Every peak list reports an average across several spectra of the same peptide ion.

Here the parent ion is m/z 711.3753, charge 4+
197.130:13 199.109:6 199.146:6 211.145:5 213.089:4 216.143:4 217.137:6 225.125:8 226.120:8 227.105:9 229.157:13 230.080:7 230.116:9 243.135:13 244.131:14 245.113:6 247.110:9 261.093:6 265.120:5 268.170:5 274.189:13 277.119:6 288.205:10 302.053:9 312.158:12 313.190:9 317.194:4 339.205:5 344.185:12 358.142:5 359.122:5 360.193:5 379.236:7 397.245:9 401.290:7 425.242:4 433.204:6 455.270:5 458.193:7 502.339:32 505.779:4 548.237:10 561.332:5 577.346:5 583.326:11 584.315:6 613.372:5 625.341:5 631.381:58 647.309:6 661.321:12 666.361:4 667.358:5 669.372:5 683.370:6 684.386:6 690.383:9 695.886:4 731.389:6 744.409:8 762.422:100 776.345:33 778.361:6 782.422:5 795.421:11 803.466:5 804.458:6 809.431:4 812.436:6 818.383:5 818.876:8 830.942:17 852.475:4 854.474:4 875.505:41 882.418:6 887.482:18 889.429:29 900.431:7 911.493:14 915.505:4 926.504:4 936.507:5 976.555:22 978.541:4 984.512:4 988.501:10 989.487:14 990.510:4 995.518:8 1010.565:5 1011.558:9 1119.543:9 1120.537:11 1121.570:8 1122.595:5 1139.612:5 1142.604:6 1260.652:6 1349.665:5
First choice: ELSIN[+0.9840]DEVIKLTAFEYTIMETLIR
Confidence: fairly high, 90%
Intensity explained: 36%; Bond coverage: 10 of 23; From protein: Transcriptional regulatory protein PhoP (phoP, P23836); Position in protein: 140-163; Taxon: Escherichia coli; Order not shown by the fragments: E1-L2, S3-K10, L11-E15, I23-R24
Identified fragments: 288.205 (y2), 401.290 (y3), 502.339 (y4), 631.381 (y5), 762.422 (y6), 875.505 (y7), 976.555 (y8), 1139.612 (y9), 243.135 (b2), 1142.604 (b10), 984.512 (b17²⁺), 613.372 (y5-H2O), 744.409 (y6-H2O), 1122.595 (y9-NH3), 225.125 (b2-H2O), 312.158 (b3-H2O), 425.242 (b4-H2O), 344.185 (int(ETL))

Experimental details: The sample was taken from Escherichia coli. Method used for fragmentation: HCD.